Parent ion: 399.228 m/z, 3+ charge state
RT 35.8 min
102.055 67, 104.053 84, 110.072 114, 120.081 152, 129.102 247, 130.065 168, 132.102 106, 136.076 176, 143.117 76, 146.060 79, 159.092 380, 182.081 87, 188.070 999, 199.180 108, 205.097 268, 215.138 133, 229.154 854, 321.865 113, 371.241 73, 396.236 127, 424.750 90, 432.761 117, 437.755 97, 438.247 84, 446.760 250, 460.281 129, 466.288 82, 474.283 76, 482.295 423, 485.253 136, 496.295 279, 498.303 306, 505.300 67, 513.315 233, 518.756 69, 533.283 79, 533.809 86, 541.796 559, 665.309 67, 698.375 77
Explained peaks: 205.097 y1 +W; 698.375 y5; 485.253 y7 2+ +RD; 541.796 y8 2+ +L; 498.303 b4; 396.236 b6 2+ +HR; 446.760 b7 2+ +T; 496.295 b8 2+ +V; 533.283 y8-NH3 2+; 437.755 b7-H2O 2+; 438.247 b7-NH3 2+; 199.180 a2; 110.072 immonium H; 159.092 immonium W
Sequences that fit:
* LLRDHRTVW - firm
Modified residues: none; Elemental formula: C54H86N18O13; Calculated monoisotopic mass: 1194.6622 Da; Share of listed intensity explained: 37%; Backbone bonds with an ion: 6 of 8; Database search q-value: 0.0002; Species: Homo sapiens; Measured neutral mass: 1194.662 Da; Order not shown by the fragments: R3-D4, H5-R6

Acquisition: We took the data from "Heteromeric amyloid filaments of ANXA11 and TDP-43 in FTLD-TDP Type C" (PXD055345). The material is from Homo sapiens. Sample conditions: material: prefrontal cortex, sarkosyl-insoluble filament extract; clinical group: FTLD-TDP type C; extract: sarkosyl-insoluble, chymotrypsin digest; fraction: 1. The protease used was chymotrypsin. MS2 spectra: HCD, acquired on Q Exactive Plus.